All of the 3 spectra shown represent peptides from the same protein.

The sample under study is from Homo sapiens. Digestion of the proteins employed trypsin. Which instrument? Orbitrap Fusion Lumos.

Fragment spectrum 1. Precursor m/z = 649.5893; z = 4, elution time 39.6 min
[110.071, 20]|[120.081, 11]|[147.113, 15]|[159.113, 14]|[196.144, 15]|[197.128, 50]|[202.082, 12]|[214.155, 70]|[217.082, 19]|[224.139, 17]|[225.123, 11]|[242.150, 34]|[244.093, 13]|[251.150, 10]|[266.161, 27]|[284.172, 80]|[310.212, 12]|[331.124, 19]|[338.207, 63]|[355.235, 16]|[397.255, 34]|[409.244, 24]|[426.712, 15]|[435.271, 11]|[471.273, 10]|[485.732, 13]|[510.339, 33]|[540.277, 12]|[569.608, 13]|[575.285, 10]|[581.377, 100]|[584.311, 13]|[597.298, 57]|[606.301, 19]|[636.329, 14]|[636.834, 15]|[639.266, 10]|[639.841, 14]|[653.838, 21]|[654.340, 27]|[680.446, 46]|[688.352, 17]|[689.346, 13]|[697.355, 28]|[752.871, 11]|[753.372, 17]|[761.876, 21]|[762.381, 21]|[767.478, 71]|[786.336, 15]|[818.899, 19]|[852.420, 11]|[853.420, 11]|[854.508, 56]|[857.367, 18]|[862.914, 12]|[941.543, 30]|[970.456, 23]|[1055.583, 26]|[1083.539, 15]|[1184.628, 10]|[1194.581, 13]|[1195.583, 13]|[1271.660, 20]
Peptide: QLLAFC[+57.0215]HINNISENSSSVALLHK
Probability: 99%
Fragment annotation:
[110.071, 20] imm H|[120.081, 11] imm F|[147.113, 15] y1|[159.113, 14] ?|[196.144, 15] ?|[197.128, 50] ?|[202.082, 12] int NS|[214.155, 70] a2|[217.082, 19] int SE|[224.139, 17] b2-H2O|[225.123, 11] b2-NH3|[242.150, 34] b2|[244.093, 13] int EN|[251.150, 10] int HI|[266.161, 27] y2-H2O|[284.172, 80] y2|[310.212, 12] ?|[331.124, 19] int SEN|[338.207, 63] b3-NH3|[355.235, 16] b3|[397.255, 34] y3|[409.244, 24] b4-NH3|[426.712, 15] b7-H2O^2|[435.271, 11] int ALLH|[471.273, 10] y9^2|[485.732, 13] ?|[510.339, 33] y4|[540.277, 12] b9-H2O^2|[569.608, 13] ?|[575.285, 10] ?|[581.377, 100] y5|[584.311, 13] ?|[597.298, 57] b10-H2O^2|[606.301, 19] b10^2|[636.329, 14] y12^2|[636.834, 15] y12^2 13C|[639.266, 10] ?|[639.841, 14] ?|[653.838, 21] b11-H2O^2|[654.340, 27] b11-H2O^2 13C|[680.446, 46] y6|[688.352, 17] ?|[689.346, 13] ?|[697.355, 28] b12-H2O^2|[752.871, 11] ?|[753.372, 17] ?|[761.876, 21] b13-H2O^2|[762.381, 21] b13-H2O^2 13C|[767.478, 71] y7|[786.336, 15] ?|[818.899, 19] b14-H2O^2|[852.420, 11] b7-H2O|[853.420, 11] b7-H2O 13C|[854.508, 56] y8|[857.367, 18] ?|[862.914, 12] b15-NH3^2|[941.543, 30] y9|[970.456, 23] ?|[1055.583, 26] y10|[1083.539, 15] ?|[1184.628, 10] y11|[1194.581, 13] b10-NH3|[1195.583, 13] b10-NH3 13C|[1271.660, 20] y12

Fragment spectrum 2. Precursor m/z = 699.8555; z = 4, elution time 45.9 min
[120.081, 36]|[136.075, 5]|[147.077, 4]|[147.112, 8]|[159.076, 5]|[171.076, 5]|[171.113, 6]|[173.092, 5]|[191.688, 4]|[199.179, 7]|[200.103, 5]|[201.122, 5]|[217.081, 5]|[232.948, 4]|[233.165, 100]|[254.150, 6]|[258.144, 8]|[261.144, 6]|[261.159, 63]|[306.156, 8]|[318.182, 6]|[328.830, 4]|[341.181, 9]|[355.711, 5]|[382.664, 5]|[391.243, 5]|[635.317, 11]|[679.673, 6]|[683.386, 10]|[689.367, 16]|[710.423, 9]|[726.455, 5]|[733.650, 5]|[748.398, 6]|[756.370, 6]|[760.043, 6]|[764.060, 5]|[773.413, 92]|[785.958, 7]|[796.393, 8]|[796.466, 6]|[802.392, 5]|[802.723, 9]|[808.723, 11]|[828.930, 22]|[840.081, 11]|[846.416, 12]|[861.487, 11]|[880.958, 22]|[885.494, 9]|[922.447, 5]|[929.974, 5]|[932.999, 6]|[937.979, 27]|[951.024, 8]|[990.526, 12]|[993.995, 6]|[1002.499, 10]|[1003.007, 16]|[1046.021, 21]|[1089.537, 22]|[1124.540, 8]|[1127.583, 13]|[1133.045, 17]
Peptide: FLLGTSSSENSQPAHLHELLC[+57.0215]SLQK
Probability: 99%
Fragment annotation:
[120.081, 36] imm F|[136.075, 5] ?|[147.077, 4] ?|[147.112, 8] y1|[159.076, 5] int GT|[171.076, 5] ?|[171.113, 6] int LG|[173.092, 5] ?|[191.688, 4] ?|[199.179, 7] ?|[200.103, 5] ?|[201.122, 5] int SL|[217.081, 5] int SE|[232.948, 4] ?|[233.165, 100] a2|[254.150, 6] ?|[258.144, 8] y2-NH3|[261.144, 6] ?|[261.159, 63] b2|[306.156, 8] int PAH|[318.182, 6] ?|[328.830, 4] ?|[341.181, 9] ?|[355.711, 5] ?|[382.664, 5] ?|[391.243, 5] ?|[635.317, 11] y5|[679.673, 6] ?|[683.386, 10] ?|[689.367, 16] y11^2|[710.423, 9] ?|[726.455, 5] ?|[733.650, 5] ?|[748.398, 6] y6|[756.370, 6] ?|[760.043, 6] ?|[764.060, 5] ?|[773.413, 92] y13^2|[785.958, 7] ?|[796.393, 8] ?|[796.466, 6] ?|[802.392, 5] ?|[802.723, 9] ?|[808.723, 11] ?|[828.930, 22] y14-NH3^2|[840.081, 11] ?|[846.416, 12] ?|[861.487, 11] y7|[880.958, 22] y15^2|[885.494, 9] ?|[922.447, 5] b9|[929.974, 5] ?|[932.999, 6] ?|[937.979, 27] y16^2|[951.024, 8] ?|[990.526, 12] y8|[993.995, 6] y17-NH3^2|[1002.499, 10] y17^2|[1003.007, 16] y17^2 13C|[1046.021, 21] y18^2|[1089.537, 22] y19^2|[1124.540, 8] y20-NH3^2|[1127.583, 13] y9|[1133.045, 17] y20^2

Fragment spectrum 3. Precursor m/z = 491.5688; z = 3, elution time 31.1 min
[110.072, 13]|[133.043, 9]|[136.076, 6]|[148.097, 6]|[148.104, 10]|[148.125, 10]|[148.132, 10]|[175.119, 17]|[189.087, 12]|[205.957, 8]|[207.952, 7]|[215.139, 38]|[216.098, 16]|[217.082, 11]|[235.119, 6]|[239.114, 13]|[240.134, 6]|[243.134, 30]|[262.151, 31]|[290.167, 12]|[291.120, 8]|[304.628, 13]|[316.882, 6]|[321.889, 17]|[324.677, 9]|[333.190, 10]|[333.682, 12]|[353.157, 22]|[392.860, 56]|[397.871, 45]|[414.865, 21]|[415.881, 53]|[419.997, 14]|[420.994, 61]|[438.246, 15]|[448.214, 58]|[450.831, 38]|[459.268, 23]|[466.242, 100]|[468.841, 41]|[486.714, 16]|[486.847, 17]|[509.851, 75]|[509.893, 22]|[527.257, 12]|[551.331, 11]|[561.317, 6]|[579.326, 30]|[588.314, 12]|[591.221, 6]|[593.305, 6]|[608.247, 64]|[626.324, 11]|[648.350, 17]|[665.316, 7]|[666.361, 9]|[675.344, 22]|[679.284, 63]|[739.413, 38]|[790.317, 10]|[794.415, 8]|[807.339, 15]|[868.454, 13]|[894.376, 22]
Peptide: HTNLLSQAC[+57.0215]GESR
Probability: 99%
Fragment annotation:
[110.072, 13] imm H|[133.043, 9] imm C(cam)|[136.076, 6] ?|[148.097, 6] ?|[148.104, 10] ?|[148.125, 10] ?|[148.132, 10] ?|[175.119, 17] y1|[189.087, 12] int ES-CO|[205.957, 8] ?|[207.952, 7] ?|[215.139, 38] ?|[216.098, 16] y4-NH3^2|[217.082, 11] int ES|[235.119, 6] ?|[239.114, 13] b2|[240.134, 6] ?|[243.134, 30] ?|[262.151, 31] y2|[290.167, 12] b5^2|[291.120, 8] ?|[304.628, 13] y5^2|[316.882, 6] ?|[321.889, 17] ?|[324.677, 9] b6-H2O^2|[333.190, 10] ?|[333.682, 12] b6^2|[353.157, 22] b3|[392.860, 56] ?|[397.871, 45] ?|[414.865, 21] ?|[415.881, 53] ?|[419.997, 14] ?|[420.994, 61] ?|[438.246, 15] a4|[448.214, 58] y4|[450.831, 38] ?|[459.268, 23] ?|[466.242, 100] b4|[468.841, 41] ?|[486.714, 16] ?|[486.847, 17] ?|[509.851, 75] ?|[509.893, 22] ?|[527.257, 12] ?|[551.331, 11] a5|[561.317, 6] b5-H2O|[579.326, 30] b5|[588.314, 12] ?|[591.221, 6] y5-NH3|[593.305, 6] ?|[608.247, 64] y5|[626.324, 11] ?|[648.350, 17] b6-H2O|[665.316, 7] ?|[666.361, 9] b6|[675.344, 22] ?|[679.284, 63] y6|[739.413, 38] ?|[790.317, 10] y7-NH3|[794.415, 8] b7|[807.339, 15] y7|[868.454, 13] ?|[894.376, 22] y8

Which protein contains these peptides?
Probable E3 ubiquitin-protein ligase HERC1 (HERC1, Q15751).